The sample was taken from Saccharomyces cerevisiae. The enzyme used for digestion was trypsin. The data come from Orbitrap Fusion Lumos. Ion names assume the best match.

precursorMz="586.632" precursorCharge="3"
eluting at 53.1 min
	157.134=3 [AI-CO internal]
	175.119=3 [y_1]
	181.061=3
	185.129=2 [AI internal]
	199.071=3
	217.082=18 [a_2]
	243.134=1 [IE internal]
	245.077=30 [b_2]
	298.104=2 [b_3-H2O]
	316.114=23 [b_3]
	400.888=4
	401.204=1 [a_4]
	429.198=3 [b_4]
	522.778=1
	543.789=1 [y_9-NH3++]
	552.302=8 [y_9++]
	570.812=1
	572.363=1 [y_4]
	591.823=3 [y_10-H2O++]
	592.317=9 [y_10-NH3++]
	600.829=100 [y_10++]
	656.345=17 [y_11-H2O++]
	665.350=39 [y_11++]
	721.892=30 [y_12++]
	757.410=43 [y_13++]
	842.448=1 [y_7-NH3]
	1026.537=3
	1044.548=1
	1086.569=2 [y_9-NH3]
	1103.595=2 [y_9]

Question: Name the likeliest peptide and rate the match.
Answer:
- DEAIEPPFSAEQLRR, 99%

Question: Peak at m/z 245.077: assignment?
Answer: The annotation at m/z 245.077 is b_2, which stands for the first 2 residues (DE), charge 1+.

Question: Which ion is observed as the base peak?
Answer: m/z 600.829 is identified as y_10++, representing the last 10 residues (PPFSAEQLRR), charge 2+.